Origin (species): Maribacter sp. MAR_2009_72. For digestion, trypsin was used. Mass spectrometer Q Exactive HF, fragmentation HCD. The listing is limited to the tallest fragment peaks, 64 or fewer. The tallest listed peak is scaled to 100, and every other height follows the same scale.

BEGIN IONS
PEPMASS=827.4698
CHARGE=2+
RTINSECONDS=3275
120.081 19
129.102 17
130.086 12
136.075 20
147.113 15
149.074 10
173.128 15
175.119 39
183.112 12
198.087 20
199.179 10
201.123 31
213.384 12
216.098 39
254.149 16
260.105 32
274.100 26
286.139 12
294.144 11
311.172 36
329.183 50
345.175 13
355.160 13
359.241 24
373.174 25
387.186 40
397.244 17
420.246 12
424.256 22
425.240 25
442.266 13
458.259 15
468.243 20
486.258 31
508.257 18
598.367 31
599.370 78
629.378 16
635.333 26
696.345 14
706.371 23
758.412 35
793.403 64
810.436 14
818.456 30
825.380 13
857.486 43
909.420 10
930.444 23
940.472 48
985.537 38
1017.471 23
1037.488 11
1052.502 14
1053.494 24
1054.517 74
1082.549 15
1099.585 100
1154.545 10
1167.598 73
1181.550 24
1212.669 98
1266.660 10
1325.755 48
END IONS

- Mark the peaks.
  175.119 y1 +R
359.241 y3 +AI
629.378 y6 +NGV
758.412 y7 +E
857.486 y8 +V
985.537 y9 +Q
1099.585 y10 +N
1212.669 y11 +L
1325.755 y12 +I
216.098 b2 +QS
329.183 b3 +I
442.266 b4 +I
420.246 y8-H2O²⁺
1082.549 y10-NH3
198.087 b2-H2O
311.172 b3-H2O
424.256 b4-H2O
425.240 b4-NH3
818.456 precursor-H2O²⁺

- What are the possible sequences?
  QSIILNQVENGVAIR
Est. probability: 99%
Likely co-fragmented peptide: LSADVLNFSASQSSVK, charge 2, m/z 826.93; its peaks: y1 147.113, b2 201.123, b4 387.186, b5 486.258, y6 635.333, y7 706.371, y8 793.403, y9 940.472, y10 1054.517, y11 1167.598, y12 1266.660